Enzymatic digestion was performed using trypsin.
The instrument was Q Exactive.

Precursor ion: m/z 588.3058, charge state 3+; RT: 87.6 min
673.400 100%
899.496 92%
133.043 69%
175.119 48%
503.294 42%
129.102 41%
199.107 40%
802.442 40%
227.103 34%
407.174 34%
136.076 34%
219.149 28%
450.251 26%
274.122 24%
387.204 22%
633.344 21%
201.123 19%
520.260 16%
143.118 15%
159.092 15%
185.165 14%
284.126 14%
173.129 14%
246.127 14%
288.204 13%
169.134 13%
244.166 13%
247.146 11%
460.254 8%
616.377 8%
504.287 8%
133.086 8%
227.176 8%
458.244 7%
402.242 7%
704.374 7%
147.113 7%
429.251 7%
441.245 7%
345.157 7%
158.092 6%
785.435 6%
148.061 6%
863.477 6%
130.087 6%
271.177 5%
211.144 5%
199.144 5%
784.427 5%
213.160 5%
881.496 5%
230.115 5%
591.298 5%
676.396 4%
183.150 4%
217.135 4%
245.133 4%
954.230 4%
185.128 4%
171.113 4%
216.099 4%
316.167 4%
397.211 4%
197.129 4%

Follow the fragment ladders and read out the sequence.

The precursor at m/z 588.3058, charge 3+, has a neutral mass of 1761.896 Da.

For the y series, read from the C-terminus and start from water plus a proton (19.018):
y1 175.119: +156.101 = R
y2 288.204: +113.085 = L/I
y3 402.242: +114.038 = N
y4 503.294: +101.052 = T
y5 616.377: +113.083 = L/I
y6 673.400: +57.023 = G
y7 802.442: +129.042 = E
y8 899.496: +97.054 = P
Subtract the last y ion from the whole peptide (MH+): 863.41 = unidentified residues

Beginning at a proton (1.007), read the b ions from the N-terminus:
b2 247.146: +246.139 = tentatively F + V, order unknown
b3 407.174: +160.028 = C(+57.02)
b4 520.260: +113.086 = L/I
b5 633.344: +113.084 = L/I
b6 704.374: +71.030 = A

From b 704.374, y 899.496 and the neutral mass: 160.04 = C(+57.02)

That gives <gap 246.139>C[Carbamidomethyl]LLAC[Carbamidomethyl]PEGLTNLR; these steps do not settle the rest. Mass does not tell L from I, so L stands for either.

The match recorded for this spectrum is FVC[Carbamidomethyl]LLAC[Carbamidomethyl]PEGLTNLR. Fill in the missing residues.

FV accounts for the 246.139 gap (calc. 246.137).
Total: 1761.891 Da calculated, 1761.896 Da from the precursor.

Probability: 99%
Peak annotations: 133.043 = imm. C(cam), 143.118 = GL-CO internal, 158.092 = y1-NH3, 171.113 = GL internal, 175.119 = y1, 185.128 = LA internal, 199.107 = PE-CO internal, 216.099 = TN internal, 219.149 = a2, 227.103 = PE internal, 227.176 = LL internal, 246.127 = C[Carbamidomethyl]L-CO internal, 247.146 = b2, 271.177 = y2-NH3, 274.122 = C[Carbamidomethyl]L internal, 284.126 = PEG internal, 288.204 = y2, 345.157 = LAC[Carbamidomethyl] internal, 387.204 = C[Carbamidomethyl]LL internal, 397.211 = PEGL internal, 402.242 = y3, 407.174 = b3, 441.245 = y8-H2O++, 450.251 = y8++, 458.244 = C[Carbamidomethyl]LLA internal, 503.294 = y4, 520.260 = b4, 616.377 = y5, 633.344 = b5, 673.400 = y6, 704.374 = b6, 784.427 = y7-H2O, 802.442 = y7, 899.496 = y8